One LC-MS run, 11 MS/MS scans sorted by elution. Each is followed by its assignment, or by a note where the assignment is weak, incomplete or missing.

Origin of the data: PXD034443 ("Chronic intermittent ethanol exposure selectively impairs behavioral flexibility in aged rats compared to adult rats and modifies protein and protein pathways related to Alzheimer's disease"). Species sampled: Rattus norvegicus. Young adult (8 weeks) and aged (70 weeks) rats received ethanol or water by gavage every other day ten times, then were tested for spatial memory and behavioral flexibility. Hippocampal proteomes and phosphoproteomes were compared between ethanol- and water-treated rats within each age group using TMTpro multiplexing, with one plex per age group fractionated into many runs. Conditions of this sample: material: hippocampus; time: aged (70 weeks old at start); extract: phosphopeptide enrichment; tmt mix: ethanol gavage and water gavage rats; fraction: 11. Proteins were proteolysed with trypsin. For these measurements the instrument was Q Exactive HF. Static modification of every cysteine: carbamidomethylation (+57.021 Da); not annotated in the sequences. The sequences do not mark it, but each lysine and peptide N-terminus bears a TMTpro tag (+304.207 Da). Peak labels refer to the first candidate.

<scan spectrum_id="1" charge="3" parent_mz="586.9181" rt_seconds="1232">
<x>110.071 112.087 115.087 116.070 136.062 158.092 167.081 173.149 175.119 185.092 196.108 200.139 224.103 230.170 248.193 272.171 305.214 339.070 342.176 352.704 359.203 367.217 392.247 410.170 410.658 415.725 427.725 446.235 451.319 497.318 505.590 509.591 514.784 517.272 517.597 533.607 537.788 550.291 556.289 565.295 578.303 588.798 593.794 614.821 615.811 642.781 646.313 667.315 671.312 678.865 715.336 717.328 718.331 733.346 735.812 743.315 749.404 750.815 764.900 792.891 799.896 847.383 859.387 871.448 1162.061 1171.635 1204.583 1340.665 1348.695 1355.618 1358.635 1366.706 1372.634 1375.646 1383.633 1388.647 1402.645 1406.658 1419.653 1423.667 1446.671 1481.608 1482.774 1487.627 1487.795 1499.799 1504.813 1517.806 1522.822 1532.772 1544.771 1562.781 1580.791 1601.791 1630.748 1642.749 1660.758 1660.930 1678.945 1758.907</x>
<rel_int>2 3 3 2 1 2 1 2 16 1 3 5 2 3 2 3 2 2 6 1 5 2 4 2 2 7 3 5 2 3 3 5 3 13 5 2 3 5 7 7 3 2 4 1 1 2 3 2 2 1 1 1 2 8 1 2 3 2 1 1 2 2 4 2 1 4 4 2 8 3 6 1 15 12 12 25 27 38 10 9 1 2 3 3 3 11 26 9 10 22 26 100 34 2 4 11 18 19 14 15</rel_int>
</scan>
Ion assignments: 175.119 is y1; 359.203 is y3; 446.235 is y4; 517.272 is y5; 646.313 is y6; 733.346 is y7; 392.247 is b1; 158.092 is y1-NH3; 342.176 is y3-NH3; 715.336 is y7-H2O; 352.704 is b4-H3PO4++; 112.087 is immonium R-NH3; 305.214 is tag ion
Candidate sequences: {"SS[Phospho]SRGS[Phospho]SEASPSR": "40%", "SSS[Phospho]RGS[Phospho]SEASPSR": "30%", "SS[Phospho]S[Phospho]RGSSEASPSR": "10%"}

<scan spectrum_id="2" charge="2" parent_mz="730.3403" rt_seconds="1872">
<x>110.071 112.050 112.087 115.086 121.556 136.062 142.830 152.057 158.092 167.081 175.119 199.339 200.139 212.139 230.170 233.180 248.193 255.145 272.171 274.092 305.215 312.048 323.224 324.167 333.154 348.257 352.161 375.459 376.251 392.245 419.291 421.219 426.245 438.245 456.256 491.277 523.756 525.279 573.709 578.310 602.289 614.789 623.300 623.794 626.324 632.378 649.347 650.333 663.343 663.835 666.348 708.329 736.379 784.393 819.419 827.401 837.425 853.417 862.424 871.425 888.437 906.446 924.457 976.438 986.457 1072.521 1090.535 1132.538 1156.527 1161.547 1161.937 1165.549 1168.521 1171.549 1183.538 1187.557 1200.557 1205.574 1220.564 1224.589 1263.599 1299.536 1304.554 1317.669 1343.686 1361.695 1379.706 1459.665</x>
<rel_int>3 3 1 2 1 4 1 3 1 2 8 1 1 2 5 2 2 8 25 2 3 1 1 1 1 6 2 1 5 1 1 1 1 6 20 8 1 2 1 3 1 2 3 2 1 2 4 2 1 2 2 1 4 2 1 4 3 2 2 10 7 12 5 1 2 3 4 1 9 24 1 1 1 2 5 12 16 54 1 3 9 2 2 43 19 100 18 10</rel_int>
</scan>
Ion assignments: 175.119 is y1; 272.171 is y2; 456.256 is y4; 376.251 is b1; 491.277 is b2; 578.310 is b3; 649.347 is b4; 736.379 is b5; 837.425 is b6; 158.092 is y1-NH3; 255.145 is y2-NH3; 438.245 is y4-H2O; 525.279 is y5-H3PO4; 626.324 is y6-H3PO4; 784.393 is y8-H3PO4; 871.425 is y9-H3PO4; 986.457 is y10-H3PO4; 819.419 is b6-H2O; 906.446 is b7-H3PO4; 1090.535 is b9-H3PO4; 348.257 is a1; 1459.665 is parent; 112.087 is immonium R-NH3; 305.215 is tag ion
Candidate sequences: {"ADSASTS[Phospho]PSPR": "60%", "ADSASTSPS[Phospho]PR": "35%"}
Protein match: G protein-regulated inducer of neurite outgrowth 1 (Gprin1, A0A8I6AJM0); Species: Rattus norvegicus

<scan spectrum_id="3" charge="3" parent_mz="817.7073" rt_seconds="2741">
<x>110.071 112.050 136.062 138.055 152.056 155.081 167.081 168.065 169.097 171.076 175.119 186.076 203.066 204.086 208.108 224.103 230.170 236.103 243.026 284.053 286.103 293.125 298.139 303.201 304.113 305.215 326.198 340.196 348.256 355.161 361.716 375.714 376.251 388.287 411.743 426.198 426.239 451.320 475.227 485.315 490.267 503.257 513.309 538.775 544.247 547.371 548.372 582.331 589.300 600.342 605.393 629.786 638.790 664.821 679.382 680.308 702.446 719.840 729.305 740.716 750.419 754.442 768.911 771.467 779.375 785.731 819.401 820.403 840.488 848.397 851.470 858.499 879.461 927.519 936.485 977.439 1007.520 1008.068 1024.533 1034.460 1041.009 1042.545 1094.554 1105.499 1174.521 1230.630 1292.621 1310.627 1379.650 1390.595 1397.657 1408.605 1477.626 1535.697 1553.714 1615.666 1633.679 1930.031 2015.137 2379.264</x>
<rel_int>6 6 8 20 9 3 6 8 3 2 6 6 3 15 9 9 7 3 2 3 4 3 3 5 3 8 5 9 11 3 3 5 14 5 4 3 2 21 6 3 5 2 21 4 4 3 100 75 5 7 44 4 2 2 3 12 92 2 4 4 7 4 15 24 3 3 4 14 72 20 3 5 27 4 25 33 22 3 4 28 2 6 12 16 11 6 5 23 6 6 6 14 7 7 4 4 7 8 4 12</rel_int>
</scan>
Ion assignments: 451.320 is y1; 548.372 is y2; 605.393 is y3; 303.201 is y3++; 702.446 is y4; 376.251 is b1; 513.309 is b2; 680.308 is b3; 848.397 is b5; 977.439 is b6; 1034.460 is b7; 1105.499 is b8; 1408.605 is b11; 771.467 is y5-H3PO4; 858.499 is y6-H3PO4; 582.331 is b3-H3PO4; 679.382 is b4-H3PO4; 340.196 is b4-H3PO4++; 750.419 is b5-H3PO4; 375.714 is b5-H3PO4++; 879.461 is b6-H3PO4; 936.485 is b7-H3PO4; 1007.520 is b8-H3PO4; 544.247 is b8-H2O++; 1094.554 is b9-H3PO4; 1174.521 is b9-H2O; 1310.627 is b11-H3PO4; 1390.595 is b11-H2O; 1397.657 is b12-H3PO4; 1477.626 is b12-H2O; 348.256 is a1; 485.315 is a2; 820.403 is a5; 155.081 is internal PG; 169.097 is internal PA; 203.066 is internal DS; 286.103 is internal STD-H2O; 298.139 is internal PAE; 304.113 is internal STD; 355.161 is internal PAEG; 426.198 is internal PAEGA; 110.071 is immonium H; 305.215 is tag ion
Candidate sequences: {"AHS[Phospho]PAEGASTDSSS[Phospho]PGPK": "95%"}
Modifications: phosphorylation on S3 and phosphorylation on S14; Monoisotopic mass: 2450.1013 Da; Bond coverage: 12 of 17; Protein match: Folliculin (Flcn, Q76JQ2); Species: Rattus norvegicus

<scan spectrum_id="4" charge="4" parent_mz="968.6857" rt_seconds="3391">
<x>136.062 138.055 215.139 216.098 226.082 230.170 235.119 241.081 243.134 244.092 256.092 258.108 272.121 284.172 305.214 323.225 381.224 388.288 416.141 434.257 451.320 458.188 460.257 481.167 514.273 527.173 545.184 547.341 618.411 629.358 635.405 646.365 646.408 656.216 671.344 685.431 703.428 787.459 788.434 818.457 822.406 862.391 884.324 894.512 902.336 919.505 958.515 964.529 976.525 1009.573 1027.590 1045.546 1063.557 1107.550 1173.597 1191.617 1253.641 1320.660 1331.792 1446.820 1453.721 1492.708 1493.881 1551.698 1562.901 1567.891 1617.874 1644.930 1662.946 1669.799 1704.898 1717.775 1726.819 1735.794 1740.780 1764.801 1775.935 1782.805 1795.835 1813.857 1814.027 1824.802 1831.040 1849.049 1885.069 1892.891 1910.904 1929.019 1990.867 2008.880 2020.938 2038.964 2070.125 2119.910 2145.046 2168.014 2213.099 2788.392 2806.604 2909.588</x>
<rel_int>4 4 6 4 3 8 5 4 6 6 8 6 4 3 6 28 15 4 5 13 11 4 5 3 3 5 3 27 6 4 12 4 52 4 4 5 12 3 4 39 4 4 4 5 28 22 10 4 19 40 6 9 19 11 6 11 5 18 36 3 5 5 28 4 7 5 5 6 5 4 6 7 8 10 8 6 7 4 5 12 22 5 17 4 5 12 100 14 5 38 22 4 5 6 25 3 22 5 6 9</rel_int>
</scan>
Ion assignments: 451.320 is y1; 685.431 is y3; 1107.550 is y7; 1551.698 is y11; 1824.802 is y14; 2008.880 is y16; 434.257 is b1; 547.341 is b2; 646.408 is b3; 703.428 is b4; 818.457 is b5; 919.505 is b6; 976.525 is b7; 1063.557 is b8; 1191.617 is b9; 1320.660 is b10; 1492.708 is b12; 1735.794 is b14; 1009.573 is y7-H3PO4; 1253.641 is y9-H3PO4; 1453.721 is y11-H3PO4; 1669.799 is y13-H3PO4; 1726.819 is y14-H3PO4; 1813.857 is y15-H3PO4; 1910.904 is y16-H3PO4; 1990.867 is y16-H2O; 2038.964 is y17-H3PO4; 2119.910 is y17-NH3; 2168.014 is y18-H3PO4; 958.515 is b7-H2O; 1045.546 is b8-H2O; 1173.597 is b9-H2O; 1717.775 is b14-H2O; 618.411 is a3; 216.098 is internal SQ; 226.082 is internal NE-H2O; 235.119 is internal PH; 244.092 is internal NE; 258.108 is internal QE; 272.121 is internal VGD; 416.141 is internal EGDN; 458.188 is internal PSGSE; 305.214 is tag ion
Candidate sequences: {"ELVGDTGSQEGDNEQPSGSEAEEDPSAS[Phospho]PHK": "80%", "ELVGDTGSQEGDNEQPSGSEAEEDPS[Phospho]ASPHK": "20%"}
Protein match: Small integral membrane protein 13 (Smim13, D3ZR35); Species: Rattus norvegicus

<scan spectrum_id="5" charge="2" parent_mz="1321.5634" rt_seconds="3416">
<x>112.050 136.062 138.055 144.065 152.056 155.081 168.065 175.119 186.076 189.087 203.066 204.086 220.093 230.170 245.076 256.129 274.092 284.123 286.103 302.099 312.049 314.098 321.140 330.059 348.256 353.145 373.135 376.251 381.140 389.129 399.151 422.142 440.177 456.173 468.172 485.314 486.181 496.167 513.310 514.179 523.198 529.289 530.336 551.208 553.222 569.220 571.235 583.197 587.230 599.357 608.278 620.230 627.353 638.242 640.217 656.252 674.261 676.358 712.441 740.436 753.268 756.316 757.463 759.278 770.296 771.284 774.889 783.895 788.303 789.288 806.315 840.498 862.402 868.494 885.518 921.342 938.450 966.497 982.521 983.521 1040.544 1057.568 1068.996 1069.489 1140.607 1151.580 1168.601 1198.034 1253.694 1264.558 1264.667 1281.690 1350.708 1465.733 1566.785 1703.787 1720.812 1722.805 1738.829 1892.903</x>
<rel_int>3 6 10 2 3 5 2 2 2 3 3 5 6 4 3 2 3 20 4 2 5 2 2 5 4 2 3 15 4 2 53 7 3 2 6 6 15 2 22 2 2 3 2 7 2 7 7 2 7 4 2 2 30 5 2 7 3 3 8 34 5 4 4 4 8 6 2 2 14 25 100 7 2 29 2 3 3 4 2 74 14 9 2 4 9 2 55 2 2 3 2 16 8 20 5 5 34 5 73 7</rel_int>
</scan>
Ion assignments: 220.093 is y2; 321.140 is y3; 523.198 is y5; 806.315 is y8; 921.342 is y9; 376.251 is b1; 513.310 is b2; 627.353 is b3; 740.436 is b4; 868.494 is b5; 983.521 is b6; 1040.544 is b7; 1168.601 is b8; 1281.690 is b9; 203.066 is y2-NH3; 788.303 is y8-H2O; 789.288 is y8-NH3; 966.497 is b6-NH3; 1151.580 is b8-NH3; 1264.667 is b9-NH3; 1350.708 is b10-H3PO4; 1465.733 is b11-H3PO4; 1566.785 is b12-H3PO4; 783.895 is b12-H3PO4++; 1738.829 is b14-H3PO4; 1892.903 is b16-H3PO4; 1068.996 is b18-H3PO4++; 348.256 is a1; 485.314 is a2; 599.357 is a3; 712.441 is a4; 840.498 is a5; 1140.607 is a8; 1253.694 is a9; 155.081 is internal PG; 189.087 is internal ST; 245.076 is internal ED; 284.123 is internal PGE; 302.099 is internal GED; 389.129 is internal DTGD; 399.151 is internal DPGE; 486.181 is internal PGEDS; 587.230 is internal PGEDST; 1069.489 is b18-H3PO4++ iso1
Candidate sequences: {"AHNLQDGQIS[Phospho]DTGDPGEDSTSN": "95%"}
Modifications: phosphorylation on S10; Monoisotopic mass: 2641.1102 Da; Bond coverage: 14 of 21; Protein match: Kinesin-like protein KIF21A (Kif21a, D3ZCG2); Species: Rattus norvegicus

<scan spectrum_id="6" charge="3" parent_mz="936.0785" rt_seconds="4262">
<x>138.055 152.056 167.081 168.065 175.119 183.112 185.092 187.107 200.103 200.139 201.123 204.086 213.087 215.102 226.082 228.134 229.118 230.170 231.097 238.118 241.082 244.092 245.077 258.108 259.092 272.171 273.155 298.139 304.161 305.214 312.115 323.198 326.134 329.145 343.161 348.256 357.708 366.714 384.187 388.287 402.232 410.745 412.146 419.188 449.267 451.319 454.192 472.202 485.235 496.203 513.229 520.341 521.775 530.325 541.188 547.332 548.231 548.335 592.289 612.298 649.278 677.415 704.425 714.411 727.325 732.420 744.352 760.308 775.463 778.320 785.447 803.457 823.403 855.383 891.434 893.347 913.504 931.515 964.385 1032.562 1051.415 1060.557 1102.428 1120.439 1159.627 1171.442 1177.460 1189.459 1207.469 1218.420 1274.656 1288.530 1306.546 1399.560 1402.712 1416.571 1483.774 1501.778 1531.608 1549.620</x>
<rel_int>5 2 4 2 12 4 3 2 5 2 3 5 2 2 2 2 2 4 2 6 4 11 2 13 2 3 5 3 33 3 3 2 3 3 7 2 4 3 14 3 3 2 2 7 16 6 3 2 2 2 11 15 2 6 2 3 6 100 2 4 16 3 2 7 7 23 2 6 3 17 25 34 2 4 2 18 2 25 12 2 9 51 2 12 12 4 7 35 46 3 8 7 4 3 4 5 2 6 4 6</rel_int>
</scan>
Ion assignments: 175.119 is y1; 304.161 is y2; 419.188 is y3; 548.231 is y4; 649.278 is y5; 778.320 is y6; 893.347 is y7; 964.385 is y8; 1051.415 is y9; 1218.420 is y10; 449.267 is b2; 548.335 is b3; 732.420 is b5; 803.457 is b6; 931.515 is b7; 1060.557 is b8; 1159.627 is b9; 1274.656 is b10; 1402.712 is b11; 1501.778 is b12; 760.308 is y6-H2O; 1120.439 is y10-H3PO4; 1207.469 is y11-H3PO4; 1306.546 is y12-H3PO4; 1549.620 is y14-H3PO4; 530.325 is b3-H2O; 714.411 is b5-H2O; 785.447 is b6-H2O; 913.504 is b7-H2O; 1483.774 is b12-H2O; 520.341 is a3; 704.425 is a5; 775.463 is a6; 1032.562 is a8; 167.081 is internal PS-H2O; 185.092 is internal PS; 187.107 is internal SV; 200.103 is internal AQ; 200.139 is internal QV-CO; 201.123 is internal EV-CO; 213.087 is internal ET-H2O; 215.102 is internal VD; 228.134 is internal QV; 229.118 is internal EV; 231.097 is internal ET; 244.092 is internal DQ; 245.077 is internal DE; 258.108 is internal QE; 329.145 is internal AQE; 343.161 is internal VDQ; 384.187 is internal PSAQ; 472.202 is internal QEVD; 513.229 is internal PSAQE; 612.298 is internal PSAQEV; 305.214 is tag ion
Candidate sequences: {"GSVPSAQEVDQVSS[Phospho]SADETEDER": "95%"}
Modifications: phosphorylation on S14; Monoisotopic mass: 2805.2150 Da; Bond coverage: 20 of 22

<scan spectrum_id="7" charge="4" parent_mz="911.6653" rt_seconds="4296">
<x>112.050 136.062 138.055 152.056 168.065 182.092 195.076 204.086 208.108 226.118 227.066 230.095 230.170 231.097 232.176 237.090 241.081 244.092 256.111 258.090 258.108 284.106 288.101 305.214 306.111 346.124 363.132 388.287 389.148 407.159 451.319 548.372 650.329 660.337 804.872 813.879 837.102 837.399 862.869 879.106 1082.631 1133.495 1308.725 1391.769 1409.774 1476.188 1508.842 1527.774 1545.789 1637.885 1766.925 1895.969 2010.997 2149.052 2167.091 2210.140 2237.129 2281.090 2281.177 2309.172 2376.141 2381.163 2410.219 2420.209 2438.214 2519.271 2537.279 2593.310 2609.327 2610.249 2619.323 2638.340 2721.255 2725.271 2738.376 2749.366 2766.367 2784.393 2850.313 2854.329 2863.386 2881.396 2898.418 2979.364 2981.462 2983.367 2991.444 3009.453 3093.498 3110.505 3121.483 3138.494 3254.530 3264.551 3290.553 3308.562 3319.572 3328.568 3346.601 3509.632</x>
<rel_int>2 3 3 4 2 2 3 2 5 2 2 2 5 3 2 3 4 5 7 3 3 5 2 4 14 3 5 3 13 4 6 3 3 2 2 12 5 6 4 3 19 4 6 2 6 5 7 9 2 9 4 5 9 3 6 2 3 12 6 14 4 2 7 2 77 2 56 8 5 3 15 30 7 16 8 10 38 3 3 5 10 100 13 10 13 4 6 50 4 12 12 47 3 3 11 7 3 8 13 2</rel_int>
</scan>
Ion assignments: 237.090 is y2; 650.329 is b3; 1082.631 is b4; 1308.725 is b6; 1409.774 is b7; 1508.842 is b8; 1637.885 is b9; 1766.925 is b10; 1895.969 is b11; 2010.997 is b12; 2167.091 is b13; 2309.172 is b15; 2438.214 is b16; 2537.279 is b17; 2638.340 is b18; 306.111 is y3-H3PO4; 407.159 is y4-H3PO4; 1391.769 is b7-H2O; 2420.209 is b16-H2O; 2519.271 is b17-H2O; 2749.366 is b19-H2O; 3121.483 is b22-H2O; 2281.177 is a15; 2410.219 is a16; 346.124 is internal TED; 305.214 is tag ion
Candidate sequences: {"SEEKPETVEEEDRAAEVTEDQETS[Phospho]MS": "80%", "SEEKPETVEEEDRAAEVT[Phospho]EDQETSMS": "10%", "SEEKPETVEEEDRAAEVTEDQET[Phospho]SMS": "5%"}
Protein match: Caytaxin (Atcay, Q1M168); Species: Rattus norvegicus

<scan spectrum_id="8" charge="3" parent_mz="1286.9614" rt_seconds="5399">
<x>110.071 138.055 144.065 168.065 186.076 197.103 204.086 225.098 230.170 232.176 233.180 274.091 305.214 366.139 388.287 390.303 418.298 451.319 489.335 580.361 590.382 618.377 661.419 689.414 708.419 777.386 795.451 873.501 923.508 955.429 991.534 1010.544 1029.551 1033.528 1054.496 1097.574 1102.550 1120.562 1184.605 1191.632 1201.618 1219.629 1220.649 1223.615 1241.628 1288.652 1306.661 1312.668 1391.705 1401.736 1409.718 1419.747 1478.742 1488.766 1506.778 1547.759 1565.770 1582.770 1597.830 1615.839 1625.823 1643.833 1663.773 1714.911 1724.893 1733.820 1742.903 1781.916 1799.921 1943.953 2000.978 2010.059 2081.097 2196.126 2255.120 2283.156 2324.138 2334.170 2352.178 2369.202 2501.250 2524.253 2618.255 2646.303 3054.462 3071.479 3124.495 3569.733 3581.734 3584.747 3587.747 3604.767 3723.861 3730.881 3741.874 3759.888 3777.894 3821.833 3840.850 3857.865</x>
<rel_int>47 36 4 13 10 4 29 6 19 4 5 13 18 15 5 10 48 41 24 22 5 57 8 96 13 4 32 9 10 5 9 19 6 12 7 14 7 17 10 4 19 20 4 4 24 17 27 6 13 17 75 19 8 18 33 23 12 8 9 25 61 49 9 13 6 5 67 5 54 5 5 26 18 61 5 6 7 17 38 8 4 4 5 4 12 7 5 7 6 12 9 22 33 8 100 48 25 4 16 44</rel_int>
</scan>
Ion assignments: 451.319 is y1; 580.361 is y2; 708.419 is y3; 795.451 is y4; 923.508 is y5; 1010.544 is y6; 1097.574 is y7; 1184.605 is y8; 1241.628 is y9; 1312.668 is y10; 1409.718 is y11; 418.298 is b1; 489.335 is b2; 618.377 is b3; 689.414 is b4; 873.501 is b6; 1033.528 is b7; 1120.562 is b8; 1219.629 is b9; 1306.661 is b10; 1419.747 is b11; 1506.778 is b12; 1643.833 is b13; 1742.903 is b14; 1799.921 is b15; 2010.059 is b17; 2081.097 is b18; 2196.126 is b19; 2283.156 is b20; 2618.255 is b23; 1223.615 is y9-H2O; 1391.705 is y11-H2O; 1478.742 is y12-H3PO4; 1565.770 is y13-H3PO4; 2255.120 is y20-H3PO4; 1102.550 is b8-H2O; 1201.618 is b9-H2O; 1288.652 is b10-H2O; 1401.736 is b11-H2O; 1488.766 is b12-H2O; 1625.823 is b13-H2O; 1724.893 is b14-H2O; 1781.916 is b15-H2O; 2352.178 is b21-H3PO4; 390.303 is a1; 590.382 is a3; 661.419 is a4; 1191.632 is a9; 1615.839 is a13; 1714.911 is a14; 197.103 is internal SH-CO; 225.098 is internal SH; 110.071 is immonium H; 305.214 is tag ion
Candidate sequences: {"LAEAPSCSVSISHVGPIADSS[Phospho]PAGSSSQSQEK": "99%"}
Modifications: phosphorylation on S21; Monoisotopic mass: 3857.8640 Da; Bond coverage: 29 of 31; Protein match: PHD finger protein 24 (Phf24, A0A8I6GMB9); Species: Rattus norvegicus

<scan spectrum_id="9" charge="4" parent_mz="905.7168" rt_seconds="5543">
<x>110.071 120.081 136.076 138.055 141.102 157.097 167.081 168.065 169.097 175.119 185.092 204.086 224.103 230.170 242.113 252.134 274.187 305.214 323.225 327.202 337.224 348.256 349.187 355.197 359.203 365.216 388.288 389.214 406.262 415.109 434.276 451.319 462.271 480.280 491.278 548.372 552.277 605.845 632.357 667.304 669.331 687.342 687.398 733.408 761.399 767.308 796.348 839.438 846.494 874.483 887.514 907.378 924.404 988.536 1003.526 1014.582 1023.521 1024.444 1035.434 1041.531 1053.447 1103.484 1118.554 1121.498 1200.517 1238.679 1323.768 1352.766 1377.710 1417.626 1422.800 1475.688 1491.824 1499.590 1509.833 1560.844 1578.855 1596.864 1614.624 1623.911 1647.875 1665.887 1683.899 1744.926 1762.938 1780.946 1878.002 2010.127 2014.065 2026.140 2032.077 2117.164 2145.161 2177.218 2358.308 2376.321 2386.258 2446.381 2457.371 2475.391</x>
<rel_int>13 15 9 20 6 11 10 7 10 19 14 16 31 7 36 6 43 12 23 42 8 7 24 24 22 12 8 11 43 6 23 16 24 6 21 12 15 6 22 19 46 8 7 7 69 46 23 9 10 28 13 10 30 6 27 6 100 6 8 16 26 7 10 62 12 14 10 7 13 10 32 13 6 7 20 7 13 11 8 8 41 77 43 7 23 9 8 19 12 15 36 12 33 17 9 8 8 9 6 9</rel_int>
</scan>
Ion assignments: 175.119 is y1; 359.203 is y3; 767.308 is y7; 1024.444 is y10; 1121.498 is y11; 1475.688 is y15; 846.494 is b5; 1014.582 is b7; 1238.679 is b9; 1422.800 is b11; 1509.833 is b12; 1596.864 is b13; 1683.899 is b14; 1780.946 is b15; 1878.002 is b16; 2032.077 is b18; 2145.161 is b19; 2386.258 is b22; 669.331 is y7-H3PO4; 839.438 is y9-H3PO4; 1023.521 is y11-H3PO4; 1103.484 is y11-H2O; 1377.710 is y15-H3PO4; 1491.824 is b12-H2O; 1578.855 is b13-H2O; 1665.887 is b14-H2O; 1762.938 is b15-H2O; 2014.065 is b18-H2O; 2117.164 is a19; 224.103 is internal PSG-H2O; 242.113 is internal PSG; 252.134 is internal PPG; 349.187 is internal PPPG; 355.197 is internal GLPS; 365.216 is internal PPGL; 462.271 is internal PPPGL; 110.071 is immonium H; 305.214 is tag ion
Candidate sequences: {"LNNLSPASHLASSSPPPGLPSGLPSGLPSGS[Phospho]PSR": "85%", "LNNLSPASHLASSSPPPGLPSGLPSGLPS[Phospho]GSPSR": "10%"}
Modifications: phosphorylation on S31; Monoisotopic mass: 3618.8368 Da; Bond coverage: 17 of 33

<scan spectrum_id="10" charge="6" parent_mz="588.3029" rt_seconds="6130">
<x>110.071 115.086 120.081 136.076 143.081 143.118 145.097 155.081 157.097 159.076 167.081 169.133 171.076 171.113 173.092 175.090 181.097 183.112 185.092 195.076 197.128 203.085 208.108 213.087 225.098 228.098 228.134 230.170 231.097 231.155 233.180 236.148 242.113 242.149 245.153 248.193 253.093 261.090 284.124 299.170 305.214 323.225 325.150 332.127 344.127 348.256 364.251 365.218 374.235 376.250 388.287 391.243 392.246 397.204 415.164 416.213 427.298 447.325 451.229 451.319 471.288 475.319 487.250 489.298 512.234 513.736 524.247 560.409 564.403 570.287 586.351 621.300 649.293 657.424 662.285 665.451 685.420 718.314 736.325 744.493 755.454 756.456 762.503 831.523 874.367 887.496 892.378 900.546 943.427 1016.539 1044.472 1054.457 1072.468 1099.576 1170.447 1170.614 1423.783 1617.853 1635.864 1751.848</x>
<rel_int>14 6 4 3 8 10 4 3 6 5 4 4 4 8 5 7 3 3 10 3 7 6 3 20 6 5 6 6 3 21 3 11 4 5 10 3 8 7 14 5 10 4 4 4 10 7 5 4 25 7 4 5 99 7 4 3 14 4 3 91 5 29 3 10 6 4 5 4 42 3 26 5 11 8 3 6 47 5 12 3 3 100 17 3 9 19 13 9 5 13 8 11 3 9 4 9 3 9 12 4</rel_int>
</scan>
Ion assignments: 451.319 is y1; 564.403 is y2; 665.451 is y3; 762.503 is y4; 1751.848 is y13; 392.246 is b1; 489.298 is b2; 586.351 is b3; 685.420 is b4; 756.456 is b5; 887.496 is b6; 1016.539 is b7; 744.493 is y4-H2O; 831.523 is y5-H2O; 471.288 is b2-H2O; 1099.576 is b8-H2O; 1170.614 is b9-H2O; 364.251 is a1; 657.424 is a4; 115.086 is internal AA-CO; 143.081 is internal AA; 143.118 is internal VA-CO; 145.097 is internal TA-CO; 155.081 is internal TA-H2O; 157.097 is internal GV; 159.076 is internal AS; 167.081 is internal SP-H2O; 169.133 is internal PV-CO; 171.113 is internal VA; 173.092 is internal TA; 175.090 is internal AM-CO; 185.092 is internal SP; 197.128 is internal PV; 203.085 is internal AM; 213.087 is internal PD; 225.098 is internal DH-CO; 228.134 is internal GVA; 231.097 is internal ET; 242.149 is internal VAA; 253.093 is internal DH; 261.090 is internal ME; 284.124 is internal PDA; 299.170 is internal GVAA; 332.127 is internal AME; 365.218 is internal PPVA; 512.234 is internal PDALD; 649.293 is internal PDALDH; 110.071 is immonium H; 305.214 is tag ion
Candidate sequences: {"SPPVAMETASTGVAAVPDALDHS[Phospho]SSPTLK": "40%", "SPPVAMETASTGVAAVPDALDHSSS[Phospho]PTLK": "15%", "SPPVAMET[Phospho]ASTGVAAVPDALDHSSSPTLK": "15%", "SPPVAMETAS[Phospho]TGVAAVPDALDHSSSPTLK": "10%"}

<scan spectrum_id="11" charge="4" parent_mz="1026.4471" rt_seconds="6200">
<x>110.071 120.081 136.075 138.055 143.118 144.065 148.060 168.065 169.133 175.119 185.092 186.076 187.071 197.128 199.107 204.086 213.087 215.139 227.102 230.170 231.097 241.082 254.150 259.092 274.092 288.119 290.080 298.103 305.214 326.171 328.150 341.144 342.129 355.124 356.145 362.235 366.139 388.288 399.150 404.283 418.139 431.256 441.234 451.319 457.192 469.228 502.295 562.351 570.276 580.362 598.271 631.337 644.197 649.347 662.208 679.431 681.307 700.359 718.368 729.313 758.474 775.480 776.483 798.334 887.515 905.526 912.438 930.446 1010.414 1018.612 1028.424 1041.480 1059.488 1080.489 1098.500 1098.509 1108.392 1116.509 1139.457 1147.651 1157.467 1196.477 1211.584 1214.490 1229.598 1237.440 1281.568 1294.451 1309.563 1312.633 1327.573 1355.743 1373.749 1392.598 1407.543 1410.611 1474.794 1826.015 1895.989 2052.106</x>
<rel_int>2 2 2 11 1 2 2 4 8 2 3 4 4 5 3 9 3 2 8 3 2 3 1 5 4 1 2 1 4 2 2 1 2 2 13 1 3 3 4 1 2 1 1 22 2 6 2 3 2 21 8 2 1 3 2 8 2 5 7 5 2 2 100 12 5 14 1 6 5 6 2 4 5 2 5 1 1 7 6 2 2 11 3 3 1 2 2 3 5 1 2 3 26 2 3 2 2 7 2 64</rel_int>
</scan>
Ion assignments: 451.319 is y1; 580.362 is y2; 679.431 is y3; 776.483 is y4; 905.526 is y5; 1018.612 is y6; 1147.651 is y7; 1373.749 is y9; 1474.794 is y10; 362.235 is b1; 729.313 is b4; 1028.424 is b7; 1157.467 is b8; 1214.490 is b9; 1327.573 is b10; 562.351 is y2-H2O; 758.474 is y4-H2O; 887.515 is y5-H2O; 1355.743 is y9-H2O; 431.256 is b2-H3PO4; 502.295 is b3-H3PO4; 631.337 is b4-H3PO4; 718.368 is b5-H3PO4; 798.334 is b5-H2O; 930.446 is b7-H3PO4; 1010.414 is b7-H2O; 1059.488 is b8-H3PO4; 1139.457 is b8-H2O; 1116.509 is b9-H3PO4; 1196.477 is b9-H2O; 1229.598 is b10-H3PO4; 1309.563 is b10-H2O; 1410.611 is b11-H3PO4; 169.133 is internal PV-CO; 185.092 is internal SP; 187.071 is internal EG; 197.128 is internal PV; 199.107 is internal TP; 213.087 is internal PD; 227.102 is internal PE; 231.097 is internal TE; 241.082 is internal EE-H2O; 259.092 is internal EE; 288.119 is internal AES; 290.080 is internal EC; 326.171 is internal EPV; 328.150 is internal TPE; 342.129 is internal PDE; 356.145 is internal PEE; 399.150 is internal PDEG; 418.139 is internal CEQ; 457.192 is internal TPEE; 469.228 is internal PEEL; 598.271 is internal PEELE; 305.214 is tag ion
Candidate sequences: {"GS[Phospho]AESPDEGIT[Phospho]TTEGEGECEQTPEELEPVEK": "55%", "GS[Phospho]AESPDEGITT[Phospho]TEGEGECEQTPEELEPVEK": "20%", "GS[Phospho]AESPDEGITTT[Phospho]EGEGECEQTPEELEPVEK": "15%", "GS[Phospho]AESPDEGITTTEGEGECEQT[Phospho]PEELEPVEK": "5%"}
Protein match: Microtubule-associated protein 1B (Map1b, P15205); Species: Rattus norvegicus